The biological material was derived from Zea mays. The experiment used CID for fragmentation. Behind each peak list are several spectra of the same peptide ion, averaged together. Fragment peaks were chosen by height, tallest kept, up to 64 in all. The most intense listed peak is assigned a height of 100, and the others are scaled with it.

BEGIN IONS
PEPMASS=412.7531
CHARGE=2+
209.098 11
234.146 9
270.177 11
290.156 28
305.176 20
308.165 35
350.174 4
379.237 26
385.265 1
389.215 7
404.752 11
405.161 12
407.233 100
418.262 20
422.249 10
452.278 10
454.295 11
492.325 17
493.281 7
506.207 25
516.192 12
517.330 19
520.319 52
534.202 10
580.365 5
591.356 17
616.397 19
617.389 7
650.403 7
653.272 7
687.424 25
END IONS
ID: HAVVIASK
Confidence: 99%
Theoretical neutral mass: 823.4916 Da
Stretches of unproven order: S7-K8
Interpreted peaks: y2 +SK at 234.146, y3 +A at 305.176, y4 +I at 418.262, y5 +V at 517.330, y6 +V at 616.397, y7 +A at 687.424, b2 +HA at 209.098, b3 +V at 308.165, b4 +V at 407.233, b5 +I at 520.319, b6 +A at 591.356, b3-H2O at 290.156, b4-H2O at 389.215, a4 at 379.237, a5 at 492.325, internal AVV at 270.177